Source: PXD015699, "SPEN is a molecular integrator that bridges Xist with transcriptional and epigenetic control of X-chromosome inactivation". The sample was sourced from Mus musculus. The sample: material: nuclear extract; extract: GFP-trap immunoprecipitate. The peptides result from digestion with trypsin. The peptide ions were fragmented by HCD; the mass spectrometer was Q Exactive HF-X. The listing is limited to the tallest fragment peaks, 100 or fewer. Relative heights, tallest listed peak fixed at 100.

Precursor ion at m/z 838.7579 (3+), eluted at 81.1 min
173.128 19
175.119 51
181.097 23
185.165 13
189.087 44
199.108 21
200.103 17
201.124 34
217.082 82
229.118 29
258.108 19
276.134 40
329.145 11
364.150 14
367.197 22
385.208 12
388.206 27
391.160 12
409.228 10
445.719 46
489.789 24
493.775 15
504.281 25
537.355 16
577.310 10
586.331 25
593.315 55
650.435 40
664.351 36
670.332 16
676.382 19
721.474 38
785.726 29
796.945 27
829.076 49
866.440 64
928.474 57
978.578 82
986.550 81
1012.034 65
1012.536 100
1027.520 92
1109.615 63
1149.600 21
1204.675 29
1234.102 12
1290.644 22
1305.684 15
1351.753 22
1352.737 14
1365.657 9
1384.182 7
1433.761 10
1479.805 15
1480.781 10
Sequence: SEFQDSDLLQFLGLEKAPSPHR
Certainty: 0.99
Lower-ranked matches: -
Error: -1.3 ppm | Intensity explained: 34% | Cleavages seen: 11 of 21 | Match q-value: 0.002 | Source protein: Growth/differentiation factor 3 (Gdf3, Q07104) | Observed mass: 2513.252 Da
Fragment assignments:
y18++ iso1	1012.536
b2+	217.082
y18++	1012.034
y5+	593.315
y1+	175.119
a2+	189.087
y6+	664.351
y11+	1204.675
y14++	796.945
y12+	1351.753
y20++	1149.600
y12++	676.382
y13+	1479.805
b3+	364.150
int FQD	391.160
y3+	409.228